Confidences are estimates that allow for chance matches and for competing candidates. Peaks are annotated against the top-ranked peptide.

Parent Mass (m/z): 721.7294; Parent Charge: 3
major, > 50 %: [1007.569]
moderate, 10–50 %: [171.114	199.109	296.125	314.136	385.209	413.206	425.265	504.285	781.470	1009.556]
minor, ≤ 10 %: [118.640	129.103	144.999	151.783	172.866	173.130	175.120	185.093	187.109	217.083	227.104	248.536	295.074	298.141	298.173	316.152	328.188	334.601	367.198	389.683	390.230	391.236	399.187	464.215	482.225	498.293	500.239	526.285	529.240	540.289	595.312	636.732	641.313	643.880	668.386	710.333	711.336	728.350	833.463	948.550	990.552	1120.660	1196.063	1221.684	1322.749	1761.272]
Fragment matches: 175.120 [y(1) +R] | 425.265 [y(3) +HL] | 540.289 [y(4) +D] | 668.386 [y(5) +K] | 781.470 [y(6) +L] | 391.236 [y(6)²⁺] | 1007.569 [y(8) +PE] | 504.285 [y(8)²⁺] | 1120.660 [y(9) +I] | 1221.684 [y(10) +T] | 1322.749 [y(11) +T] | 199.109 [b(2) +PT] | 314.136 [b(3) +D] | 413.206 [b(4) +V] | 526.285 [b(5) +L] | 641.313 [b(6) +D] | 728.350 [b(7) +S] | 990.552 [y(8)-NH3] | 296.125 [b(3)-H2O] | 710.333 [b(7)-H2O] | 171.114 [a(2)] | 385.209 [a(4)] | 498.293 [a(5)] | 217.083 [internal TD] | 227.104 [internal PE] | 298.141 [internal TDV-H2O] | 316.152 [internal TDV] | 328.188 [internal DVL]
Peptide: PTDVLDSLTTIPELKDHLR, secure
Modifications: none | Elemental formula: C95H159N25O32 | Precursor mass error: +3.7 ppm | Intensity explained: 82% | Backbone bonds with an ion: 15 of 18 | Protein's organism: Homo sapiens | Measured neutral mass: 2162.166 Da | Order not shown by the fragments: P1-T2, P12-E13, H17-L18

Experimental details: The biological material was derived from Homo sapiens. Fragmentation by HCD.